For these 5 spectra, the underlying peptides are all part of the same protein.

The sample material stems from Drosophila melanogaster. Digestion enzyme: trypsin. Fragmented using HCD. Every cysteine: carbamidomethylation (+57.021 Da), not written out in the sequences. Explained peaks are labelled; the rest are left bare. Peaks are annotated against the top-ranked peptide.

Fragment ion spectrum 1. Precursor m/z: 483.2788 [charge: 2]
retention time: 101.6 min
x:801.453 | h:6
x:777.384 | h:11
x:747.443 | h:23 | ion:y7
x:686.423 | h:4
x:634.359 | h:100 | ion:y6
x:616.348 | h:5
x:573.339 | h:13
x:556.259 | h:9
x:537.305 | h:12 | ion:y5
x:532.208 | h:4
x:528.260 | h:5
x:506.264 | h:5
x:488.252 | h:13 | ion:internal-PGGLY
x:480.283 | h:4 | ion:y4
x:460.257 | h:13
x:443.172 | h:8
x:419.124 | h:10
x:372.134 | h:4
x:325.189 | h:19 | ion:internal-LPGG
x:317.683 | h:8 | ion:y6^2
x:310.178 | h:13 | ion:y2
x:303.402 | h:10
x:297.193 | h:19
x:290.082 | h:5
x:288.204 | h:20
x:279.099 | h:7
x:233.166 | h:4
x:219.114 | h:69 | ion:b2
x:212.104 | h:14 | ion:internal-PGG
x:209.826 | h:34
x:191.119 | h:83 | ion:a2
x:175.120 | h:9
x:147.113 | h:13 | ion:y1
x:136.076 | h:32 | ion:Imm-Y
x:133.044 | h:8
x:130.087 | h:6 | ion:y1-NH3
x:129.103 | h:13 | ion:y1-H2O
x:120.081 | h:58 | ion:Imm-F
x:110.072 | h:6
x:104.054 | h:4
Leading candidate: AFLPGGLYK - 0.99

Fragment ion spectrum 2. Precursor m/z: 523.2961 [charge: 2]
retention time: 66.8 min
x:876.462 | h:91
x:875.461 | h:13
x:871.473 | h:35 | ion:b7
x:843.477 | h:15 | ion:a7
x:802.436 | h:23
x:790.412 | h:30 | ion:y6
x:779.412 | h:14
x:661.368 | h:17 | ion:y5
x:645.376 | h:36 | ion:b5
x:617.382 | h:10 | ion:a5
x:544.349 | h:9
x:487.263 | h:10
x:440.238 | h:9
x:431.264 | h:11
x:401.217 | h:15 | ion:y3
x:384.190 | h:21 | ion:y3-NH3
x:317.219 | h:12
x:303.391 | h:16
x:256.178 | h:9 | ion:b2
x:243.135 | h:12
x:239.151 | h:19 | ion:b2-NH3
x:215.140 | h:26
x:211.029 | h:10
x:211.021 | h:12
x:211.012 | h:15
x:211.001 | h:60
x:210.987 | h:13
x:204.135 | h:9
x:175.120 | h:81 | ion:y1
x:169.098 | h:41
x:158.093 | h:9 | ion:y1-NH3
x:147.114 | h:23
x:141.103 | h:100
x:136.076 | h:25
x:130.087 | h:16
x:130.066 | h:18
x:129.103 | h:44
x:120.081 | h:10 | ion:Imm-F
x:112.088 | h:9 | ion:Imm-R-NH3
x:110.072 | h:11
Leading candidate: VREFIPER - 0.98

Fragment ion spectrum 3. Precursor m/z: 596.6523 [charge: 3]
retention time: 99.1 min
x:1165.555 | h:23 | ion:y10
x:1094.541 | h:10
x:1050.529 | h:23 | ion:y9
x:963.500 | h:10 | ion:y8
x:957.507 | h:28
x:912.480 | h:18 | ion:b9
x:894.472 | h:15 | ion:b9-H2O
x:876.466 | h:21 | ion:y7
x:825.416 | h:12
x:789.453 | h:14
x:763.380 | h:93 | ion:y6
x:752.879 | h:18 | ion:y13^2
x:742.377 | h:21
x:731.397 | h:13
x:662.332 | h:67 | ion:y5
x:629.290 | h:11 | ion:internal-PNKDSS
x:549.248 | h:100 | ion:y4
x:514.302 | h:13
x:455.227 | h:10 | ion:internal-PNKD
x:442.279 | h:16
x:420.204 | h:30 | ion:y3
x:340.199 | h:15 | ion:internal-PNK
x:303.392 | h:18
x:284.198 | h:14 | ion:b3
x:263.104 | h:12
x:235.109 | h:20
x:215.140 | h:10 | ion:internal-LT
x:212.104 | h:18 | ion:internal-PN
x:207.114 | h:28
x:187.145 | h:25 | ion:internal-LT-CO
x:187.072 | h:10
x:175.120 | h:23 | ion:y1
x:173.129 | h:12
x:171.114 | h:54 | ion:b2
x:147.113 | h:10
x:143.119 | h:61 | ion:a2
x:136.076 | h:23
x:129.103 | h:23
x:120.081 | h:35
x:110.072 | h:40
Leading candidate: GILPNKDSSLTIENMR - 0.99

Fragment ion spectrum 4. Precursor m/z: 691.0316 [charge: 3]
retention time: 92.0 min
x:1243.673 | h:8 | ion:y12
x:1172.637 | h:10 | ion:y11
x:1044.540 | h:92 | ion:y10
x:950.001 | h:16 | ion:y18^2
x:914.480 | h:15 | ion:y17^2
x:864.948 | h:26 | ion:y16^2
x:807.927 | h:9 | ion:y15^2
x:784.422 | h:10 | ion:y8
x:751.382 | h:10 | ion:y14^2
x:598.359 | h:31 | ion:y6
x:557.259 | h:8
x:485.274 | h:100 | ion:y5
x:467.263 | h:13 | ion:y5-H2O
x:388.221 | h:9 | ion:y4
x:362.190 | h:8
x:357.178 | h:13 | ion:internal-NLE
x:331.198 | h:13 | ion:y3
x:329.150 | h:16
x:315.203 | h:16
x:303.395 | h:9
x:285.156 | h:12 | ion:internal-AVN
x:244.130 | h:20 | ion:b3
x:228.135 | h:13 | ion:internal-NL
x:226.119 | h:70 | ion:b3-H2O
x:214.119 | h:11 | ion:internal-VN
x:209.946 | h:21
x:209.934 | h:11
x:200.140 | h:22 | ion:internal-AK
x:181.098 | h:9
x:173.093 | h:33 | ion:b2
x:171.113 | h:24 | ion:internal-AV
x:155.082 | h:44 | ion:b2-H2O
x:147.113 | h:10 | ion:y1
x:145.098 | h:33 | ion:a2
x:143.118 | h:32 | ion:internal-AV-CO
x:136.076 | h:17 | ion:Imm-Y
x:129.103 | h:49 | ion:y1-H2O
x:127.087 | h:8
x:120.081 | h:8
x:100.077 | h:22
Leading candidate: ATAVNLEEAKPYADIPGPSK - 0.99

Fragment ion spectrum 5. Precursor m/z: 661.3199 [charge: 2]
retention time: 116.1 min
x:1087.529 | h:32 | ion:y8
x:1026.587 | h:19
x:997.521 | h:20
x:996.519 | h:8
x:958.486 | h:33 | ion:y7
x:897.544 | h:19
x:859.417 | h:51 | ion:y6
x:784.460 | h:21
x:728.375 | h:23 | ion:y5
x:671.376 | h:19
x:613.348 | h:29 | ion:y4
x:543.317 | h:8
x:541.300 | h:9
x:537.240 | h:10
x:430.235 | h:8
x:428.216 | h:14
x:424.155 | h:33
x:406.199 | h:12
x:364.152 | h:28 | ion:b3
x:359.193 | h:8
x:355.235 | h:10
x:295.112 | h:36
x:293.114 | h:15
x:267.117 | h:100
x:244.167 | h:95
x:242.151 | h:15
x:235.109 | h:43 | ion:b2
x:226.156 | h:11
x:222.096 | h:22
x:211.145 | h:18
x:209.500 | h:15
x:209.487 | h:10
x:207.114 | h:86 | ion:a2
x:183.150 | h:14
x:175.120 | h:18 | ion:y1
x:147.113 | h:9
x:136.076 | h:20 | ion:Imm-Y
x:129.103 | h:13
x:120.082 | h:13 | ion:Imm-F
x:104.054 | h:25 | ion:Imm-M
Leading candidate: SFEVMDYFKR - 0.99
Apparently also in the isolation window: MYELIQIADPK/2 at m/z 660.85, with y1 147.113, y2 244.167, b2 295.112, y3 359.193, b3 424.155, y4 430.235, b4 537.240, y5 543.317, y6 671.376, y7 784.460, y8 897.544, y9 1026.587

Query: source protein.
Probable cytochrome P450 12e1, mitochondrial (Cyp12e1, Q9VGZ0).

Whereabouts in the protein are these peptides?
ATAVNLEEAKPYADIPGPSK (27-46), AFLPGGLYK (52-60), SFEVMDYFKR (113-122), GILPNKDSSLTIENMR (355-370), VREFIPER (431-438).

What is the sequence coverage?
Coverage 12% (63/522 residues).